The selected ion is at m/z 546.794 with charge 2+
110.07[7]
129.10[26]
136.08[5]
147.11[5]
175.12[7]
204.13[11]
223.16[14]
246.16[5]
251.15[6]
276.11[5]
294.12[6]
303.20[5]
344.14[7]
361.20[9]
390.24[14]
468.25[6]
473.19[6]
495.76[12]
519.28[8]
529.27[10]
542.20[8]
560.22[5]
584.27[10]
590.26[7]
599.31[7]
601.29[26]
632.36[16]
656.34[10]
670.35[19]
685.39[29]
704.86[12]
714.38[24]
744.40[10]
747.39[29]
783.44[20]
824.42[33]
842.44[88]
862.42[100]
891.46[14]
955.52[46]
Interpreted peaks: y(1) 175.12, y(2) 246.16, y(5) 601.29, y(6) 714.38, y(7) 842.44, y(8) 955.52, b(2) 251.15, y(5)-NH3 584.27, b(3)-H2O 361.20, a(2) 223.16, int. QLPE 468.25, imm. H 110.07
Proposed peptide: HIQLPEEAR
ID confidence: secure
Calculated mass: 1091.5724 Da
Share of listed intensity explained: 36%
Protein match: Clp R domain-containing protein (PPAR00522_LOCUS14104, A0A7S0V3A7)
Neutral mass: 1091.573 Da
Stretches of unproven order: P5-E7

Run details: Sample origin: Polytomella sp. SAG 198.80. Sample details: strain: SAG 198.80; material: cells; medium: HAP medium with acetate (1 gC/L); time: exponential growth phase. The protease used was trypsin. Data were collected on Q Exactive HF.